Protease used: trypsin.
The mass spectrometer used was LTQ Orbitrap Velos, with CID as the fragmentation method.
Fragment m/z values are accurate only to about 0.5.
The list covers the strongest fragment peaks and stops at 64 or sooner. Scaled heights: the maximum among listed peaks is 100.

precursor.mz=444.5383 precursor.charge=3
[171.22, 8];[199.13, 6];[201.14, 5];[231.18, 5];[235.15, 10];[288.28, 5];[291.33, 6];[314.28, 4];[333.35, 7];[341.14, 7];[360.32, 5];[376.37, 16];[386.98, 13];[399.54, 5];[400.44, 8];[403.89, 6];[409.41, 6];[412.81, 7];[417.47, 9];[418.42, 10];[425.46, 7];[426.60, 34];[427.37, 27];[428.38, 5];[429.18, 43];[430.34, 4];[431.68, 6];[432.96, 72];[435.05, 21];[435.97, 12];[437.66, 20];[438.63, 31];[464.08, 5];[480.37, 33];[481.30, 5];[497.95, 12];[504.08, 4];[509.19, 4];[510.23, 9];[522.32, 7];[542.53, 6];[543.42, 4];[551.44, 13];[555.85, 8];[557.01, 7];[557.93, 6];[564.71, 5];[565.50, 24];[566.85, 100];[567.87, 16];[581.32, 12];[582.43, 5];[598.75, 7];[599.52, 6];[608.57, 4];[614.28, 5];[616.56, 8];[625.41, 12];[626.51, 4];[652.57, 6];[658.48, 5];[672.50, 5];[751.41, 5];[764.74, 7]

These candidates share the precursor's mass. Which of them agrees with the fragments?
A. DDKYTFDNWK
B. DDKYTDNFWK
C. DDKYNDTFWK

C fits best.

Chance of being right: 0.99
Fragment ions:
mz,ion
231.18,b2
341.14,b3-18
376.37,b6^2+
426.60,b7^2+
438.63,precursor-18^3+
480.37,y3
481.30,y3 13C
522.32,b4
551.44,y8^2+
581.32,y4
582.43,y4 13C
751.41,b6